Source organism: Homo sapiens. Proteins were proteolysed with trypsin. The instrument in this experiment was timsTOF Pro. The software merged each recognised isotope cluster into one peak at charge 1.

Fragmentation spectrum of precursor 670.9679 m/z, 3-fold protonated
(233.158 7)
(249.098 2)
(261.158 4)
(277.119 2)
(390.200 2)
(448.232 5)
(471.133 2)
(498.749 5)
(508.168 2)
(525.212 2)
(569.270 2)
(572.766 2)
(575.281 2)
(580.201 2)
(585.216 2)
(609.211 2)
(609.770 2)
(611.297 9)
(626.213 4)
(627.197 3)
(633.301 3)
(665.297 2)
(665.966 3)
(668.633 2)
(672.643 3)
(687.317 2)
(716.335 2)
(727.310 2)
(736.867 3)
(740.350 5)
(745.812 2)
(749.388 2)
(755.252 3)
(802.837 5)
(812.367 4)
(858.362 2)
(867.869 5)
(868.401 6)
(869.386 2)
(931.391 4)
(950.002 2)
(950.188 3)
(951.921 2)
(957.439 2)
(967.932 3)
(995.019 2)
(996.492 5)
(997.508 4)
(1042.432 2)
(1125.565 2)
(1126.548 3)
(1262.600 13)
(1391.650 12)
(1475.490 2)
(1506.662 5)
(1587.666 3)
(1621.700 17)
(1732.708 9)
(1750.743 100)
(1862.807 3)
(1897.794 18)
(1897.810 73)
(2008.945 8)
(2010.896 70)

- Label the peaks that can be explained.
  448.232 [y3 +C[Carbamidomethyl]IR]; 611.297 [y4 +Y]; 868.401 [y6 +EQ]; 996.492 [y7 +K]; 498.749 [y7++]; 1262.600 [y9 +HE]; 1391.650 [y10 +E]; 1506.662 [y11 +D]; 1621.700 [y12 +D]; 1750.743 [y13 +E]; 1897.810 [y14 +F]; 261.158 [b2 +LF]; 390.200 [b3 +E]; 687.317 [y10-H2O++]; 802.837 [y12-NH3++]; 1732.708 [y13-H2O]; 665.297 [parent-NH3+++]; 2010.896 [parent]; 277.119 [int. FE]

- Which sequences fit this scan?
  LFEDDEHEKEQYC[Carbamidomethyl]IR - 99%

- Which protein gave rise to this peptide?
  PALM2-AKAP2 fusion protein (PALM2AKAP2, Q9Y2D5), residues 424 to 438.